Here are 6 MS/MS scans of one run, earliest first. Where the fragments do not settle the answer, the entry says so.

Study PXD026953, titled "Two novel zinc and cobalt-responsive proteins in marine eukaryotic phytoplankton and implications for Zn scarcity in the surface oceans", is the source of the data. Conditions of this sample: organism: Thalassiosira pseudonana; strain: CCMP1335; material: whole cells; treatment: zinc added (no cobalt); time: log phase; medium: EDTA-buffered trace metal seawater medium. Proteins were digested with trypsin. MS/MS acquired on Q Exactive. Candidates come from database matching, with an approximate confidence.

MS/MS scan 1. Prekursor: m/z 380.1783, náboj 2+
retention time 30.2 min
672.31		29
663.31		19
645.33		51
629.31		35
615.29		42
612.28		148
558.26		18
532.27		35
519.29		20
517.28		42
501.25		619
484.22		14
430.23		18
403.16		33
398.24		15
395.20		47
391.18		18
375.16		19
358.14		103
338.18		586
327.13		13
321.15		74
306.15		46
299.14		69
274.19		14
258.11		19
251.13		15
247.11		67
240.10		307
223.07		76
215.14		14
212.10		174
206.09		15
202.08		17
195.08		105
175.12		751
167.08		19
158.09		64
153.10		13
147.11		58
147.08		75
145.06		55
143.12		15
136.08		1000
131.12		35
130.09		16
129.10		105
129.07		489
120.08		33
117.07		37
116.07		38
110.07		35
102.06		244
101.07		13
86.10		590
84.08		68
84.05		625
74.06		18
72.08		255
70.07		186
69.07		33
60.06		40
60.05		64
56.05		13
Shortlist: {"SGGYGYR": "85%"}
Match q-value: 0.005
Residues whose order the peaks leave open: none
What each peak is:
672.31		29 (y6)
663.31		19 (unassigned)
645.33		51 (unassigned)
629.31		35 (unassigned)
615.29		42 (y5)
612.28		148 (unassigned)
558.26		18 (y4)
532.27		35 (unassigned)
519.29		20 (unassigned)
517.28		42 (unassigned)
501.25		619 (unassigned)
484.22		14 (unassigned)
430.23		18 (unassigned)
403.16		33 (unassigned)
398.24		15 (unassigned)
395.20		47 (y3)
391.18		18 (unassigned)
375.16		19 (unassigned)
358.14		103 (unassigned)
338.18		586 (y2)
327.13		13 (unassigned)
321.15		74 (y2-17)
306.15		46 (unassigned)
299.14		69 (unassigned)
274.19		14 (unassigned)
258.11		19 (unassigned)
251.13		15 (unassigned)
247.11		67 (unassigned)
240.10		307 (unassigned)
223.07		76 (unassigned)
215.14		14 (unassigned)
212.10		174 (unassigned)
206.09		15 (unassigned)
202.08		17 (b3)
195.08		105 (unassigned)
175.12		751 (y1)
167.08		19 (unassigned)
158.09		64 (y1-17)
153.10		13 (unassigned)
147.11		58 (unassigned)
147.08		75 (unassigned)
145.06		55 (b2)
143.12		15 (unassigned)
136.08		1000 (imm Y)
131.12		35 (unassigned)
130.09		16 (unassigned)
129.10		105 (unassigned)
129.07		489 (unassigned)
120.08		33 (unassigned)
117.07		37 (a2)
116.07		38 (unassigned)
110.07		35 (unassigned)
102.06		244 (unassigned)
101.07		13 (unassigned)
86.10		590 (unassigned)
84.08		68 (unassigned)
84.05		625 (unassigned)
74.06		18 (unassigned)
72.08		255 (unassigned)
70.07		186 (unassigned)
69.07		33 (unassigned)
60.06		40 (unassigned)
60.05		64 (a1)
56.05		13 (unassigned)

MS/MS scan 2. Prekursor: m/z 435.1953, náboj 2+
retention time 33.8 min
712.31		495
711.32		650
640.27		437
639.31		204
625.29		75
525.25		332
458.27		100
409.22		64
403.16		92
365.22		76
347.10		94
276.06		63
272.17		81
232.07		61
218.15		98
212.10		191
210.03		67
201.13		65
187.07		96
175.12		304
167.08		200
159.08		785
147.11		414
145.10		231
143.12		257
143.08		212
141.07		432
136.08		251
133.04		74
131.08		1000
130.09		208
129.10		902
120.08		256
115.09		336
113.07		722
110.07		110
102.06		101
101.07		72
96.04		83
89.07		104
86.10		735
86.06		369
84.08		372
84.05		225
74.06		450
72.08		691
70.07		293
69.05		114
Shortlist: {"GTADC(+57.02)FAK": "98%"}
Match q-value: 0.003
Residues whose order the peaks leave open: G1-T2
What each peak is:
712.31		495 (unassigned)
711.32		650 (y6)
640.27		437 (y5)
639.31		204 (unassigned)
625.29		75 (unassigned)
525.25		332 (y4)
458.27		100 (unassigned)
409.22		64 (unassigned)
403.16		92 (unassigned)
365.22		76 (y3)
347.10		94 (internal ADC(+57.02))
276.06		63 (unassigned)
272.17		81 (unassigned)
232.07		61 (unassigned)
218.15		98 (y2)
212.10		191 (b3-18)
210.03		67 (unassigned)
201.13		65 (y2-17)
187.07		96 (unassigned)
175.12		304 (unassigned)
167.08		200 (unassigned)
159.08		785 (b2)
147.11		414 (y1)
145.10		231 (unassigned)
143.12		257 (unassigned)
143.08		212 (unassigned)
141.07		432 (b2-18)
136.08		251 (unassigned)
133.04		74 (imm C(cam))
131.08		1000 (a2)
130.09		208 (y1-17)
129.10		902 (y1-18)
120.08		256 (imm F)
115.09		336 (unassigned)
113.07		722 (unassigned)
110.07		110 (unassigned)
102.06		101 (unassigned)
101.07		72 (unassigned)
96.04		83 (unassigned)
89.07		104 (unassigned)
86.10		735 (unassigned)
86.06		369 (unassigned)
84.08		372 (imm K-17)
84.05		225 (unassigned)
74.06		450 (imm T)
72.08		691 (unassigned)
70.07		293 (unassigned)
69.05		114 (unassigned)

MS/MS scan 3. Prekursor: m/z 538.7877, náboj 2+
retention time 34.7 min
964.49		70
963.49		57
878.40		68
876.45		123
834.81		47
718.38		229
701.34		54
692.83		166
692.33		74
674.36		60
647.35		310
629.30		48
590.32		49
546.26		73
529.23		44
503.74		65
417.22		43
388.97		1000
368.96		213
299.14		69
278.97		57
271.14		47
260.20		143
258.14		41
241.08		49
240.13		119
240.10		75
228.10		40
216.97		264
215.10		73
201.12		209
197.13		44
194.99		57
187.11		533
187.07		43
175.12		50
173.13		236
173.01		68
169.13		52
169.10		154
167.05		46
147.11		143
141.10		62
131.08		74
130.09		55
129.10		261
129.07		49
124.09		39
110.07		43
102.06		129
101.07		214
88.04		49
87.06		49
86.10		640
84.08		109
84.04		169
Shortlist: {"LSGTAGSGATVR": "95%"}
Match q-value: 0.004
Residues whose order the peaks leave open: S7-V11
What each peak is:
964.49		70 (y11 isotope)
963.49		57 (y11)
878.40		68 (unassigned)
876.45		123 (y10)
834.81		47 (unassigned)
718.38		229 (y8)
701.34		54 (unassigned)
692.83		166 (unassigned)
692.33		74 (unassigned)
674.36		60 (unassigned)
647.35		310 (y7)
629.30		48 (unassigned)
590.32		49 (y6)
546.26		73 (unassigned)
529.23		44 (unassigned)
503.74		65 (unassigned)
417.22		43 (unassigned)
388.97		1000 (unassigned)
368.96		213 (unassigned)
299.14		69 (unassigned)
278.97		57 (unassigned)
271.14		47 (unassigned)
260.20		143 (unassigned)
258.14		41 (b3)
241.08		49 (unassigned)
240.13		119 (b3-18)
240.10		75 (unassigned)
228.10		40 (unassigned)
216.97		264 (unassigned)
215.10		73 (unassigned)
201.12		209 (b2)
197.13		44 (unassigned)
194.99		57 (unassigned)
187.11		533 (unassigned)
187.07		43 (unassigned)
175.12		50 (y1)
173.13		236 (a2)
173.01		68 (unassigned)
169.13		52 (unassigned)
169.10		154 (unassigned)
167.05		46 (unassigned)
147.11		143 (unassigned)
141.10		62 (unassigned)
131.08		74 (unassigned)
130.09		55 (unassigned)
129.10		261 (unassigned)
129.07		49 (unassigned)
124.09		39 (unassigned)
110.07		43 (unassigned)
102.06		129 (unassigned)
101.07		214 (unassigned)
88.04		49 (unassigned)
87.06		49 (unassigned)
86.10		640 (imm L/I)
84.08		109 (unassigned)
84.04		169 (unassigned)

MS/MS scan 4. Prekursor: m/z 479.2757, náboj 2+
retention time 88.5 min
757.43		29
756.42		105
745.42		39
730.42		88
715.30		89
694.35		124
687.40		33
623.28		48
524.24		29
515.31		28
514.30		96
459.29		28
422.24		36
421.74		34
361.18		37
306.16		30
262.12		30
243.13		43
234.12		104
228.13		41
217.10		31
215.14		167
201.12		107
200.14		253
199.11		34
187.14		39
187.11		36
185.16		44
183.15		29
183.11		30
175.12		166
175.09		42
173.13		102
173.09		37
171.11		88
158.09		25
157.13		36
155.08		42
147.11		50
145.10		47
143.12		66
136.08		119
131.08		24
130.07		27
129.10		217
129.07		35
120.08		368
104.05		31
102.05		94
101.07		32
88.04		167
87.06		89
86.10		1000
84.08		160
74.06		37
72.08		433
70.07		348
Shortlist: no peptide assigned

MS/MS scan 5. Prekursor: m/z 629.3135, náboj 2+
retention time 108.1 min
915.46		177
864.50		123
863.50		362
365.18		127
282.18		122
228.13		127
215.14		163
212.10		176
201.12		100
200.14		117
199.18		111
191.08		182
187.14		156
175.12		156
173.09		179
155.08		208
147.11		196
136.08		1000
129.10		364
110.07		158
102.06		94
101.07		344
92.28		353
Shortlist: no confident match

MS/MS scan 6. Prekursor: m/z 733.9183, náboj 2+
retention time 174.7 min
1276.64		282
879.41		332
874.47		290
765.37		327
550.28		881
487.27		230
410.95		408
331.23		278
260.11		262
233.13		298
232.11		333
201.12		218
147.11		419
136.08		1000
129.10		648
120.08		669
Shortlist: unassigned